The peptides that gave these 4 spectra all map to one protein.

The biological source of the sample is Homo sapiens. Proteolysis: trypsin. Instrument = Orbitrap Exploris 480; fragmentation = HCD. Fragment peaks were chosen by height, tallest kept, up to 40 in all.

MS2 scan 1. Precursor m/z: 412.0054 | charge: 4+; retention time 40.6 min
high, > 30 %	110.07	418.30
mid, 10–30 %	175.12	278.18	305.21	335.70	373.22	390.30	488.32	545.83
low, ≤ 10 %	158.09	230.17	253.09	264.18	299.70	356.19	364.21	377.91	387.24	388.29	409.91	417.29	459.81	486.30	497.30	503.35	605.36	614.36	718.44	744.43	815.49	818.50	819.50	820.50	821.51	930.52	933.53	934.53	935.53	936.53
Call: (tmtpro)-LHN(deam)GK(tmtpro)LPTR (confidence 0.99)
Fragment matches: 110.07 -> immonium H, 158.09 -> y1-NH3, 175.12 -> y1, 253.09 -> internal HN(deam), 278.18 -> b2++, 305.21 -> tag ion, 335.70 -> b3++, 356.19 -> y3-NH3, 364.21 -> b4++, 373.22 -> y3, 387.24 -> b5+++, 390.30 -> a1, 409.91 -> y8+++, 418.30 -> b1, 459.81 -> y5++, 486.30 -> y4, 488.32 -> y6++, 545.83 -> y7++, 605.36 -> y8-H2O++, 614.36 -> y8++, 718.44 -> internal N(deam)GK(tmtpro)L

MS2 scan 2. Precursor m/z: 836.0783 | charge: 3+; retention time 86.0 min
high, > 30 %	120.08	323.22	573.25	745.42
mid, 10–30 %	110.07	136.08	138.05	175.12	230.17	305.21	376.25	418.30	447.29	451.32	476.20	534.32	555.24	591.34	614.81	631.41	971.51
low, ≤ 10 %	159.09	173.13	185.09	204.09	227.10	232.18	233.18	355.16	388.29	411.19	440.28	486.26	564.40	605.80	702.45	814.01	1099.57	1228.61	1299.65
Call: (tmtpro)-AASGPGPEQEASFTVTVPPSEGS (confidence 0.99)
Fragment matches: 120.08 -> immonium F, 185.09 -> internal PS, 227.10 -> internal PE, 305.21 -> tag ion, 355.16 -> internal PEQ, 376.25 -> b1, 411.19 -> internal PPSE, 447.29 -> b2, 476.20 -> y5, 534.32 -> b3, 555.24 -> y6-H2O, 573.25 -> y6, 591.34 -> b4, 745.42 -> b6, 971.51 -> b8, 1099.57 -> b9, 1228.61 -> b10, 1299.65 -> b11

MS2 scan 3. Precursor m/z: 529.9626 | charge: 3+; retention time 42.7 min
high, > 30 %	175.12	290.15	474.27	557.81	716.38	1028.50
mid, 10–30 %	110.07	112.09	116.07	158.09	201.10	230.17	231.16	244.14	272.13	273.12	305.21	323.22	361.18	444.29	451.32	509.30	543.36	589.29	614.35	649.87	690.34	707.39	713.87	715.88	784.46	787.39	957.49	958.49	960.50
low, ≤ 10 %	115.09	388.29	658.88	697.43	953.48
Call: (tmtpro)-RVPGSPTN(deam)LAN(deam)R (confidence 0.99)
Fragment matches: 112.09 -> immonium R-NH3, 158.09 -> y1-NH3, 175.12 -> y1, 231.16 -> b1++, 272.13 -> y2-H2O, 273.12 -> y2-NH3, 290.15 -> y2, 305.21 -> tag ion, 361.18 -> y3, 474.27 -> y4, 543.36 -> b2-NH3, 557.81 -> b8++, 589.29 -> y5, 614.35 -> b9++, 649.87 -> b10++, 690.34 -> y6, 697.43 -> b4-NH3, 707.39 -> b11++, 784.46 -> b5-NH3, 787.39 -> y7, 1028.50 -> y10

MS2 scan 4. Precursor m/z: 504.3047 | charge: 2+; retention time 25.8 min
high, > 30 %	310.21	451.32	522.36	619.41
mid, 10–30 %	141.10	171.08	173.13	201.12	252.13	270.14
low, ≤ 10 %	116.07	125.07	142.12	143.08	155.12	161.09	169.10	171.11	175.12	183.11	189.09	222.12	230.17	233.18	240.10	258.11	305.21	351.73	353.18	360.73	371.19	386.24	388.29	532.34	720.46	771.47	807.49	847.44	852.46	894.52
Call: ISSTPAK(tmtpro) (confidence 0.99)
Fragment matches: 141.10 -> internal PA-CO, 161.09 -> internal ST-CO, 169.10 -> internal PA, 171.08 -> internal ST-H2O, 173.13 -> a2, 183.11 -> b2-H2O, 189.09 -> internal ST, 201.12 -> b2, 270.14 -> b3-H2O, 305.21 -> tag ion, 351.73 -> y4-H2O++, 360.73 -> y4++, 371.19 -> b4-H2O, 451.32 -> y1, 522.36 -> y2, 619.41 -> y3, 720.46 -> y4, 807.49 -> y5, 894.52 -> y6

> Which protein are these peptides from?
Basement membrane-specific heparan sulfate proteoglycan core protein (HSPG2, P98160).